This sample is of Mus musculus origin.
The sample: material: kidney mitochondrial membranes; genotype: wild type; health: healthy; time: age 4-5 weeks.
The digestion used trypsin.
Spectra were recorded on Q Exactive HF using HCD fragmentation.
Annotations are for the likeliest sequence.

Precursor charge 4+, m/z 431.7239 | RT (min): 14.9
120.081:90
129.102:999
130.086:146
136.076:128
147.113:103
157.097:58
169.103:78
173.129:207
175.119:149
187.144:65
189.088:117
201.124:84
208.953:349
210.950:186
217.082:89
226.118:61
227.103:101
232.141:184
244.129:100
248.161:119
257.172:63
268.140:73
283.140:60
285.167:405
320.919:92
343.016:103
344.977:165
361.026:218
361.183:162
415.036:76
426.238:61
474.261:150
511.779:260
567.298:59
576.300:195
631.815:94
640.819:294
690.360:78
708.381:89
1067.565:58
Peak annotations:
  175.119 y(1)
  226.118 b(2)-H2O
  227.103 b(2)-NH3
  232.141 y(2)
  244.129 b(2)
  361.183 y(3)
  426.238 b(4)-H2O
  511.779 y(9)^2
  567.298 y(10)-H2O^2
  576.300 y(10)^2
  631.815 y(11)-H2O^2
  640.819 y(11)^2
  690.360 y(12)^2
  708.381 y(6)
Leading candidate: KDTVEESARPHLEGR, probability 99%
PTMs: none
Formula: C71H118N24O26
Calculated mass: 1722.8649 Da
Precursor mass error: +0.9 ppm
Share of listed intensity explained: 31%
Bonds covered: 9 of 14
Observed mass: 1722.866 Da
Peptide ends: one end was not made by the enzyme
Order not shown by the fragments: K1-D2, S7-R9, P10-L12